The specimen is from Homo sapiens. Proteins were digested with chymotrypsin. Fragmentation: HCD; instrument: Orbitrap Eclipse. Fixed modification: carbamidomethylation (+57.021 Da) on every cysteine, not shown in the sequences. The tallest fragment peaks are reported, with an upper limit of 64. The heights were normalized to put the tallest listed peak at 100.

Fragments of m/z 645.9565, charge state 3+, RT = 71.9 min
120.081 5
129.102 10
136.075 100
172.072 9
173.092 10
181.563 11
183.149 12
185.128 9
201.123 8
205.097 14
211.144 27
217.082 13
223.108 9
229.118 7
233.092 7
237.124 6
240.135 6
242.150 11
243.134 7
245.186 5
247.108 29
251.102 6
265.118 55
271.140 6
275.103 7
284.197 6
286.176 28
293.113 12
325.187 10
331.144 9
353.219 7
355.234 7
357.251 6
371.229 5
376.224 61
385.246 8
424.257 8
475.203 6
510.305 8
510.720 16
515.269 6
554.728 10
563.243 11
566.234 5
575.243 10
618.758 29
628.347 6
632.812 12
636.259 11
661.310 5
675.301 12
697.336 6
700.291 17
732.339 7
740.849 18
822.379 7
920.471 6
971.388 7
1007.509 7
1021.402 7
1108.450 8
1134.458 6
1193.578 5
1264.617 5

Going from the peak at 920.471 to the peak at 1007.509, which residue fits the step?
The gap amounts to 87.038; the matching residue is serine (S) at residue mass 87.032.

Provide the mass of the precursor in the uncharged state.
1934.848 Da, where the mass equals 3 times (m/z − 1.00728).

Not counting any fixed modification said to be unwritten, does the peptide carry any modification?
Modifications to report: none.

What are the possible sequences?
  EYYSEADASHCIHQIL (prob. 0.99)

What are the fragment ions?
  245.19 y2
  510.31 y4
  920.47 y7
  1007.51 y8
  1193.58 y10
  1264.62 y11
  632.81 y11(2+)
  697.34 y12(2+)
  740.85 y13(2+)
  822.38 y14(2+)
  293.11 b2
  355.23 y3-H2O
  732.34 y13-NH3(2+)
  275.10 b2-H2O
  265.12 a2
  136.08 imm Y

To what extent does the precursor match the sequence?
From the calculated m/z, 645.9562, an error of +0.4 ppm follows.

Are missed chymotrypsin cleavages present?
n = 2; after Y2 and Y3.